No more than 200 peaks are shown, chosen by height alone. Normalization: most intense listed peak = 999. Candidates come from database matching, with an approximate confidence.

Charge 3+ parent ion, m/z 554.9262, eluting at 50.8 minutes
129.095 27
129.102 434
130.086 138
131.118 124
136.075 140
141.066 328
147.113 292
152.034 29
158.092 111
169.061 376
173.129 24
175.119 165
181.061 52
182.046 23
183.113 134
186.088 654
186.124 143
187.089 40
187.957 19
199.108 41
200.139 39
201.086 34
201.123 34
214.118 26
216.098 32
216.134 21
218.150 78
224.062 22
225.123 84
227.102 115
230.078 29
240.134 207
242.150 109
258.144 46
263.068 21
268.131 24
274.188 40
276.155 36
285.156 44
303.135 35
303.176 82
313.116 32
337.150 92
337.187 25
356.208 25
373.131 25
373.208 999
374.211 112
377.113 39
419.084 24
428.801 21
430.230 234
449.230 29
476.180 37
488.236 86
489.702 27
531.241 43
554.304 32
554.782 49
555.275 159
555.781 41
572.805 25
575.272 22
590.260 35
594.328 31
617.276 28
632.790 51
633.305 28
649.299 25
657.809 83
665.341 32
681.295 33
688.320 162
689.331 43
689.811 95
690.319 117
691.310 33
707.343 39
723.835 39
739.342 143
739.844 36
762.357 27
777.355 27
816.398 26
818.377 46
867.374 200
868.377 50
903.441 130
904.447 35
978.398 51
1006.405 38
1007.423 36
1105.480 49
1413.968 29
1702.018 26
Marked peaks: 147.113 (y1 +K) | 276.155 (y2 +E) | 373.208 (y3 +P) | 488.236 (y4 +D) | 617.276 (y5 +E) | 688.320 (y6 +A) | 903.441 (y8 +SK) | 575.272 (y10 2+ +M(+15.99)V) | 632.790 (y11 2+ +D) | 689.811 (y12 2+ +N) | 739.342 (y13 2+ +V) | 186.088 (b2 +AN) | 285.156 (b3 +V) | 129.102 (y1-H2O) | 130.086 (y1-NH3) | 258.144 (y2-H2O) | 657.809 (y12-CH4SO 2+) | 681.295 (y12-NH3 2+) | 707.343 (y13-CH4SO 2+) | 169.061 (b2-NH3) | 268.131 (b3-NH3) | 158.092 (a2) | 186.124 (NV-CO internal) | 199.108 (PE-CO internal) | 200.139 (KA internal) | 201.086 (AE internal) | 214.118 (NV internal) | 216.134 (SK internal) | 227.102 (PE internal) | 230.078 (ND internal) | 263.068 (DM(+15.99) internal) | 377.113 (NDM(+15.99) internal) | 476.180 (VNDM(+15.99) internal) | 187.089 (b2 13C) | 374.211 (y3 13C) | 690.319 (y12 2+ 13C) | 739.844 (y13 2+ 13C) | 904.447 (y8 13C)
Candidate: ANVNDM(+15.99)VSKAEDPEK [high, 99%]
PTMs: oxidation on M6
Chemical formula: C67H111N19O28S
Monoisotopic mass: 1661.7567 Da
Precursor error: +0.1 ppm
Residues the ladder does not order: A1-N2, M6-V7, S8-K9

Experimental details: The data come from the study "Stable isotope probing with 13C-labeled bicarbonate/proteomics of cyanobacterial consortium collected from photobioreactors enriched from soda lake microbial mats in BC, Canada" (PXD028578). Species sampled: Phormidium sp. OSCR. Experimental condition: material: cell pellet; treatment: 13C-bicarbonate (2% 13C); setting: stirred photobioreactor, 16:8 h light:dark. The digesting enzyme was trypsin. Data were collected with HCD fragmentation on Q Exactive.